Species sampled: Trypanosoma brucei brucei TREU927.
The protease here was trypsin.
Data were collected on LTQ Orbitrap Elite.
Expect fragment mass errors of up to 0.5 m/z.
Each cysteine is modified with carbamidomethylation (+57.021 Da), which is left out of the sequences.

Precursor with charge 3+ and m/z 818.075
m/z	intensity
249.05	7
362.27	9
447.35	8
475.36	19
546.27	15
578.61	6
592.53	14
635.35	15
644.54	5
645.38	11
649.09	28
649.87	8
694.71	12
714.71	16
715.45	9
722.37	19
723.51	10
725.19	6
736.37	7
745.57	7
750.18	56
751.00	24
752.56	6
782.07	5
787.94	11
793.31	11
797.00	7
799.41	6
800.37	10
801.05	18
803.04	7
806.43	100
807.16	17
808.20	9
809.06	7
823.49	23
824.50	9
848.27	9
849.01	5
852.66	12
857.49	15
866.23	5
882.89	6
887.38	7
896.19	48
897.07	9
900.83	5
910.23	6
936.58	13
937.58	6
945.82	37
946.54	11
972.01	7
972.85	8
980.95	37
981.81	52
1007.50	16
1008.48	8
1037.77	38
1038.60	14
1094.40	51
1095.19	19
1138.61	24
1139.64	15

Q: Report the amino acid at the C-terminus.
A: R, arginine.

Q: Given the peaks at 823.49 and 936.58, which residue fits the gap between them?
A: Observed difference: 113.09. Matching residue: leucine or isoleucine (L/I). Residue mass: 113.08.

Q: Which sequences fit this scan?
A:
#1 QHLIAVSAEDHIMAITSCAQTR 99%

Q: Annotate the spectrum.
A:
ion	m/z
b_3-NH3	362.27
y_4	475.36
b_5-NH3	546.27
b_11-H2O++	592.53
y_5	635.35
b_6-H2O	644.54
b_6-NH3	645.38
y_6	722.37
b_14-H2O++	750.18
y_13++	752.56
b_15-H2O++ or y_7-NH3	806.43
y_7	823.49
y_7 iso1	824.50
y_15++	852.66
b_16++	866.23
y_16++	896.19
y_8	936.58
y_8 iso1	937.58
y_17++	945.82
y_18-H2O++	972.01
y_18++	980.95
y_9	1007.50
y_9 iso1	1008.48
y_19++	1037.77
y_20++	1094.40
y_10	1138.61

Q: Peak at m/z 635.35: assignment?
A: m/z: 635.35 | Ion: y_5 | Description: the last 5 residues (CAQTR), charge 1+

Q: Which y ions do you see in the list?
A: y4, y5, y6, y7, y8, y9, y10, y13, y15, y16, y17, y18, y19 and y20.

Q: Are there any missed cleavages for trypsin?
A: No site was missed.

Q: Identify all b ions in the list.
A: b16.